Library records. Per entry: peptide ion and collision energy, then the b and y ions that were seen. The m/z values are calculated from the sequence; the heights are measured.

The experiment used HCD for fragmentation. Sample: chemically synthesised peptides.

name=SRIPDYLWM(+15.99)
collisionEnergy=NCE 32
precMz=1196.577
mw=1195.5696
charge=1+
Product m/z	I	label
1031.531	25.2	b8
840.360	5.4	y6
732.367	6.7	b6
569.304	100.0	b5
357.224	10.1	b3
352.133	5.2	y2
244.140	14.4	b2
166.053	4.3	y1

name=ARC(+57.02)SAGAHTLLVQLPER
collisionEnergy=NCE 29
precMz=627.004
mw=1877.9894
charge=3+
Product m/z	I	label
1068.641	24.3	y9
967.594	30.3	y8
854.509	59.3	y7
852.946	14.1	b16 2+
811.363	7.0	b8
739.898	9.6	b14 2+
683.356	16.9	b13 2+
674.304	63.4	b7
642.357	100.0	y5
619.327	25.0	b12 2+
603.354	4.4	y10 2+
603.267	7.7	b6
569.793	56.7	b11 2+
514.298	26.9	y4
513.251	52.5	b10 2+
456.709	98.2	b9 2+
406.185	39.4	b8 2+
401.214	19.0	y3
175.119	32.6	y1

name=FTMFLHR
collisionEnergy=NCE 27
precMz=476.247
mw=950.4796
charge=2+
Product m/z	I	label
804.419	33.0	y6
703.371	100.0	y5
572.330	62.1	y4
425.262	26.9	y3
402.713	21.5	y6 2+
380.164	2.5	b3
352.189	23.9	y5 2+
312.178	12.4	y2
286.669	2.1	y4 2+
249.123	27.6	b2
175.119	15.3	y1

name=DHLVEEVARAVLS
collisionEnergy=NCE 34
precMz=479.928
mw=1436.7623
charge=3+
Product m/z	I	label
1219.643	1.4	b11
1120.575	2.2	b10
844.489	1.2	y8
822.399	1.0	b7
723.331	5.7	b6
715.446	3.1	y7
666.867	0.8	b12 2+
616.378	100.0	y6
610.325	7.9	b11 2+
594.288	5.9	b5
560.791	42.6	b10 2+
545.341	2.2	y5
525.272	21.6	b9 2+
465.246	9.3	b4
366.177	29.1	b3
308.692	2.2	y6 2+
253.093	42.3	b2
219.134	9.2	y2
127.050	1.5	b2 2+
110.071	2.0	immonium H
106.050	30.2	y1

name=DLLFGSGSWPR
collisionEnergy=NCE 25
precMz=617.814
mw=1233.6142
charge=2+
Product m/z	I	label
1006.510	17.4	y9
963.457	0.7	b9
893.426	100.0	y8
777.378	1.0	b8
746.358	91.8	y7
690.346	5.0	b7
689.337	15.0	y6
633.324	1.5	b6
602.305	14.8	y5
560.301	0.2	y10 2+
546.292	4.2	b5
545.283	4.2	y4
503.759	20.7	y9 2+
489.271	7.4	b4
458.251	4.7	y3
447.217	7.6	y8 2+
342.202	58.7	b3
272.172	14.7	y2
229.118	72.9	b2
175.119	1.5	y1

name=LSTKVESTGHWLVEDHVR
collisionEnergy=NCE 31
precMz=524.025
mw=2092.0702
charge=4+
Product m/z	I	label
1053.548	36.2	y8
896.460	10.5	y15 2+
867.468	53.8	y7
832.413	100.0	y14 2+
782.879	59.4	y13 2+
754.384	88.5	y6
718.357	71.5	y12 2+
670.354	22.8	b12 2+
660.669	92.2	y17 3+
655.316	73.1	y5
631.659	29.3	y16 3+
613.812	9.5	b11 2+
597.976	28.0	y15 3+
595.807	22.2	y9 2+
527.277	43.2	y8 2+
526.273	41.2	y4
450.230	8.9	y11 3+
434.238	7.9	y7 2+
416.548	11.4	y10 3+
411.246	62.9	y3
397.540	9.7	y9 3+
377.696	6.6	y6 2+
274.187	27.9	y2
263.640	41.7	y4 2+
206.127	10.9	y3 2+
201.123	61.8	b2
175.119	41.2	y1

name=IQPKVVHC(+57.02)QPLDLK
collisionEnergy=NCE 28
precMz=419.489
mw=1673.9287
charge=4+
Product m/z	I	label
873.450	3.5	y7
668.874	9.5	y11 2+
604.826	10.3	y10 2+
594.321	4.3	b10 2+
585.361	41.1	y5
555.292	4.7	y9 2+
545.795	48.0	b9 2+
521.289	4.1	y13 3+
510.282	9.9	b13 3+
505.758	3.6	y8 2+
488.308	8.5	y4
481.766	3.5	b8 2+
478.603	44.8	y12 3+
437.229	2.3	y7 2+
375.224	34.6	y3
364.199	4.3	b9 3+
293.184	4.6	y5 2+
260.197	100.0	y2
242.150	48.7	b2
147.113	47.0	y1

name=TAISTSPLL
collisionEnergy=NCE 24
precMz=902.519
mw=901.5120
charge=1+
Product m/z	I	label
801.472	0.5	y8
771.425	26.2	b8
730.435	22.6	y7
658.341	7.5	b7
617.350	28.5	y6
561.288	70.0	b6
530.318	15.6	y5
474.256	7.3	b5
429.271	52.5	y4
373.208	23.7	b4
342.239	100.0	y3
286.176	5.8	b3
245.186	2.3	y2
173.092	1.2	b2

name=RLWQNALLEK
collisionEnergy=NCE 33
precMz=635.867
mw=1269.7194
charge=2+
Product m/z	I	label
1124.621	42.3	b9
1114.625	1.4	y9
1001.541	2.1	y8
995.578	56.3	b8
882.494	100.0	b7
815.462	1.4	y7
769.410	73.9	b6
698.373	32.6	b5
687.404	3.1	y6
584.330	15.7	b4
573.361	3.0	y5
562.814	0.6	b9 2+
502.324	7.7	y4
498.293	1.8	b8 2+
456.272	6.0	b3
441.751	5.5	b7 2+
389.239	30.9	y3
385.209	38.4	b6 2+
349.690	25.3	b5 2+
276.155	40.6	y2
270.192	3.6	b2
147.113	48.9	y1

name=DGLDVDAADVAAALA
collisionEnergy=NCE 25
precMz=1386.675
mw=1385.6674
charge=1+
Product m/z	I	label
1297.627	29.0	b14
1184.543	100.0	b13
1113.506	88.8	b12
1042.469	85.1	b11
971.432	94.8	b10
872.363	84.4	b9
757.336	64.3	b8
686.299	46.0	b7
615.262	21.0	b6
500.235	19.4	b5
401.167	14.8	b4

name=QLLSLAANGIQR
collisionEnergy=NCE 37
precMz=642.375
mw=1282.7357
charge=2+
Product m/z	I	label
1155.684	2.5	y11
1042.600	71.8	y10
929.516	100.0	y9
842.484	40.4	y8
729.400	94.9	y7
658.363	46.9	y6
587.326	21.5	y5
473.283	17.8	y4
442.266	2.6	b4
416.262	4.0	y3
355.234	22.6	b3
303.178	7.1	y2
242.150	35.3	b2
175.119	23.1	y1